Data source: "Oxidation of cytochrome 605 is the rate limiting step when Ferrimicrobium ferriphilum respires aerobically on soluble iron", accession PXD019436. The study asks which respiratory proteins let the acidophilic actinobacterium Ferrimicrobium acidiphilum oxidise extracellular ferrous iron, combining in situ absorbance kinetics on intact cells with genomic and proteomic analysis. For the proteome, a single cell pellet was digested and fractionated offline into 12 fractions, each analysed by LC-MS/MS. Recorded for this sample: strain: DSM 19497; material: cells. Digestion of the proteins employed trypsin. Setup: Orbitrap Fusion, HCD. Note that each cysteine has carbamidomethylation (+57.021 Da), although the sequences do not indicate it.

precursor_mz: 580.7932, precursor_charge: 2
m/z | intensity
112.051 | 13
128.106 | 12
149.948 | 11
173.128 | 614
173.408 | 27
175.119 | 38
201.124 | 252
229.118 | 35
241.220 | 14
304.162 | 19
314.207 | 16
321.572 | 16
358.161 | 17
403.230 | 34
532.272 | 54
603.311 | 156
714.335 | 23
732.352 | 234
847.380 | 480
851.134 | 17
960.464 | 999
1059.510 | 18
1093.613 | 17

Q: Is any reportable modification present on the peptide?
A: The answer is no.

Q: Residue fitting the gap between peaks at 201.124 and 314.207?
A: The distance between the peaks is 113.083, which fits the residue mass of leucine or isoleucine (L/I), 113.084.

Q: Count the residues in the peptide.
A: Peptide length = 10 residues.

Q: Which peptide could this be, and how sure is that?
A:
  TVLDEAEVER [99%]

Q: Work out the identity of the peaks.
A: y8 (960.464), a2 (173.128), y7 (847.380), b2 (201.124), y6 (732.352), y5 (603.311), y4 (532.272), y1 (175.119), int(LD) (229.118), y3 (403.230), y2 (304.162), int(LDE) (358.161), b3 (314.207)

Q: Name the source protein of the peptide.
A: Bifunctional protein PyrR (pyrR, A0A0D8FSU6), residues 6 to 15.

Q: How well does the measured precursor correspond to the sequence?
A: Against the calculated m/z of 580.7933, the error is -0.2 ppm.

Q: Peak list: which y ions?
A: y1, y2, y3, y4, y5, y6, y7 and y8.